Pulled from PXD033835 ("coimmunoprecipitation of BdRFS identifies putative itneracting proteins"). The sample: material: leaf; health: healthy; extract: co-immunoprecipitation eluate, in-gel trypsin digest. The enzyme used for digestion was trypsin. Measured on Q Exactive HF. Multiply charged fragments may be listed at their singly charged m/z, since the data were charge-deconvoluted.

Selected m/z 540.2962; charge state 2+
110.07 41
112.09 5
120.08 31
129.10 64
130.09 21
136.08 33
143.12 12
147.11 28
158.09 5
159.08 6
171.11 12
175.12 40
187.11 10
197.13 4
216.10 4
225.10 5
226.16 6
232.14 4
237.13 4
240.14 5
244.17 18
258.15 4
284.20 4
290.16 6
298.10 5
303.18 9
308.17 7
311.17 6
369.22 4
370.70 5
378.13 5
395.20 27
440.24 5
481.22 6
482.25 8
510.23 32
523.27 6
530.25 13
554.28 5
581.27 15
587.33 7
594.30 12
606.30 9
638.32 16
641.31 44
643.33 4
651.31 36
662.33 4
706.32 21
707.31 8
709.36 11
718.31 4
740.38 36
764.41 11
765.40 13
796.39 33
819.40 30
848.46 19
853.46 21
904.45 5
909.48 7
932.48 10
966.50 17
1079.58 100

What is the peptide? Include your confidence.
LGLSAKN(+0.98)YGR (0.99)

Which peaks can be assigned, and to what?
175.12 = y1 | 232.14 = y2 | 395.20 = y3 | 510.23 = y4 | 638.32 = y5 | 709.36 = y6 | 796.39 = y7 | 909.48 = y8 | 966.50 = y9 | 171.11 = b2 | 284.20 = b3 | 158.09 = y1-NH3 | 143.12 = a2 | 1079.58 = p | 240.14 = int(GLS-H2O) | 258.15 = int(GLS) | 112.09 = immonium R-NH3 | 136.08 = immonium Y

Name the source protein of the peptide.
Ribulose bisphosphate carboxylase large chain (rbcL, B3TN59), residues 178 to 187 (not unique: other genes encoding it, 2).

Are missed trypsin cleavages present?
The missed-cleavage count is 1, with no cut after K6.

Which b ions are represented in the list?
b2 and b3.